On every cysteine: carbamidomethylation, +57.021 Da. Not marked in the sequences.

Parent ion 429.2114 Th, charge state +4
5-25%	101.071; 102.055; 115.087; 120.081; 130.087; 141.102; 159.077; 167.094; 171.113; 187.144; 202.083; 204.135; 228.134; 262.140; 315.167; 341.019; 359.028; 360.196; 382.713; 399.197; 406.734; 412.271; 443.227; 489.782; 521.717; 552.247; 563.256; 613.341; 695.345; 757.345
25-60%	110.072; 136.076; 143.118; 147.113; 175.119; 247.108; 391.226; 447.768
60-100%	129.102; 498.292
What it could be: {"[+43.0058]-VAASNIVQMKDDHDK": "25%"}
Precursor neutral mass: 1712.816 Da
Ion assignments: 101.071 (imm Q) | 110.072 (imm H) | 115.087 (a1) | 129.102 (y1-H2O) | 130.087 (y1-NH3) | 147.113 (y1) | 262.140 (y2) | 399.197 (y3) | 757.345 (y6)

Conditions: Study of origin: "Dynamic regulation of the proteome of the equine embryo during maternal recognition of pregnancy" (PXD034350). Sample origin: Equus caballus. The study examines how the proteome and transcriptome of the equine embryo change during maternal recognition of pregnancy. Embryos were collected by uterine flushing from mares on days 10 to 13 after ovulation, and proteins were compared mainly between small (≤5 mm) and large (≥7 mm) embryos. Sample conditions: material: embryo (conceptus). Digestion enzyme: trypsin. Precursors were fragmented using HCD; instrument: Q Exactive HF.